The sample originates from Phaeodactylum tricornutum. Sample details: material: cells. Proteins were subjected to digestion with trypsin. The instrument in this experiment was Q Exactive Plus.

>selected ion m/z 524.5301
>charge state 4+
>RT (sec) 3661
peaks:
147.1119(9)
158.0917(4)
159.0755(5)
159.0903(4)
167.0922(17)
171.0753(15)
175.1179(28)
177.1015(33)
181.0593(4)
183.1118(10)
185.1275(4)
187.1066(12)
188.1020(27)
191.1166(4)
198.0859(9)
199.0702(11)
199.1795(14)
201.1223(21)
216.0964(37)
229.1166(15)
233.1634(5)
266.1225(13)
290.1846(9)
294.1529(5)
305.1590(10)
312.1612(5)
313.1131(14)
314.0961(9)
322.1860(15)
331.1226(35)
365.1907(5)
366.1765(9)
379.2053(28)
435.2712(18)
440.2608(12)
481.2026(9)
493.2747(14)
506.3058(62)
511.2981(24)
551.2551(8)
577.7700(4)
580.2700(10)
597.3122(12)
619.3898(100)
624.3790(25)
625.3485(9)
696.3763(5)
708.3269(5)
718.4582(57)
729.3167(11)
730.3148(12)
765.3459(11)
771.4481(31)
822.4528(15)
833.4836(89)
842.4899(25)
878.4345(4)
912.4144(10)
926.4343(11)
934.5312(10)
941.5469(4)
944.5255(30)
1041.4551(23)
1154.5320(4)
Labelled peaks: 147.11 is y1, 440.26 is y3, 511.30 is y4, 624.38 is y5, 771.45 is y6, 842.49 is y7, 941.55 is y8, 229.12 is b2, 878.43 is b8, 1154.53 is b10, 577.77 is b10(2+), 201.12 is a2
Putative peptide: IDVEHVQGFEVAFLAH(cam)VK
Est. probability: 0.70
Observed mass: 2094.091 Da